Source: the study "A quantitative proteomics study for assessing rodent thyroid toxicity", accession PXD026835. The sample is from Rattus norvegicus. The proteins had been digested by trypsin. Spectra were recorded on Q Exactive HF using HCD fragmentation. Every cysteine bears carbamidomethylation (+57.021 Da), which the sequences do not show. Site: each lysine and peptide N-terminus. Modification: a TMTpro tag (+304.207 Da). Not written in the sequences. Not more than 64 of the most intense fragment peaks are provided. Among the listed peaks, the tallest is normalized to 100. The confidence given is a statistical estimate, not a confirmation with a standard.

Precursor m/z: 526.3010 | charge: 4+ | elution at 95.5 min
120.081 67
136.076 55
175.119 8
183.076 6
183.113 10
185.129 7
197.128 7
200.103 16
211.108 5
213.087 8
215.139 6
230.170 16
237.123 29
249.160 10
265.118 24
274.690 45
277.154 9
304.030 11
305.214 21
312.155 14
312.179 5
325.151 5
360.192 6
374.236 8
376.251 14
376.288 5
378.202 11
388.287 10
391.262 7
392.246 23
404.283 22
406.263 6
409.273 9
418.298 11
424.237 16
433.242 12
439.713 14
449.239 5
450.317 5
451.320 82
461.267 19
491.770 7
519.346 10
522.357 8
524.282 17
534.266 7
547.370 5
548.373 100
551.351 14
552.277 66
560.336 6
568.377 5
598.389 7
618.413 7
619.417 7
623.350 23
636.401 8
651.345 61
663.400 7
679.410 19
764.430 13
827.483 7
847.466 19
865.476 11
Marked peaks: y1 = 451.32, y2 = 548.37, y2²⁺ = 274.69, y3 = 663.40, b1 = 392.25, b2 = 552.28, b3 = 651.35, b4 = 764.43, b5 = 865.48, b2-H2O = 534.27, b5-H2O = 847.47, a2 = 524.28, a3 = 623.35, int. LA = 185.13, int. IT-H2O = 197.13, int. AQ = 200.10, int. DP = 213.09, int. IT = 215.14, int. TY-CO = 237.12, int. YL-CO = 249.16, int. TY = 265.12, int. YL = 277.15, int. VDP = 312.16, int. ITY-H2O = 360.19, int. ITY = 378.20, int. TYLA = 449.24, Imm-Y = 136.08, tag ion = 305.21
Proposed peptide: SCVITYLAQVDPK
Reliability: very strong
Monoisotopic mass: 2101.1739 Da
Cleavages seen: 8 of 12
Source protein: StAR-related lipid transfer domain containing 10 (Stard10, Q5BJN1)
Protein's organism: Rattus norvegicus
Neutral mass: 2101.175 Da